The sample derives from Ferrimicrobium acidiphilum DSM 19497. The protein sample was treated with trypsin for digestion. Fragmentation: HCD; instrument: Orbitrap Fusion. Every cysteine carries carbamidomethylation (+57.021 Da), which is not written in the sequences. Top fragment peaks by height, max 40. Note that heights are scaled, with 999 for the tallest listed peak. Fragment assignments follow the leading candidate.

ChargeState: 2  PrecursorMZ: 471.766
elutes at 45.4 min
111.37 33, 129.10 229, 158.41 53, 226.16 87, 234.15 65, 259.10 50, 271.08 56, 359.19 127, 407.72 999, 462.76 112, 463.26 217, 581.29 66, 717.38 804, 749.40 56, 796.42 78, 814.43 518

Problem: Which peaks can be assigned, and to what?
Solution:
ion	m/z
y2	234.15
y7	717.38
y7(2+)	359.19
y8	814.43
y8(2+)	407.72
b2	226.16
b8	796.42
y1-H2O	129.10
p-H2O(2+)	462.76
p-NH3(2+)	463.26

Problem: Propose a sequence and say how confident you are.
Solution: KPPASEVSK
Chance of being right: 99%

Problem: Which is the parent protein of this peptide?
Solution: Lipoprotein (FEAC_11280, A0A0D8FV87), residues 224 to 232.

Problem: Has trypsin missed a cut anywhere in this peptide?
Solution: Zero.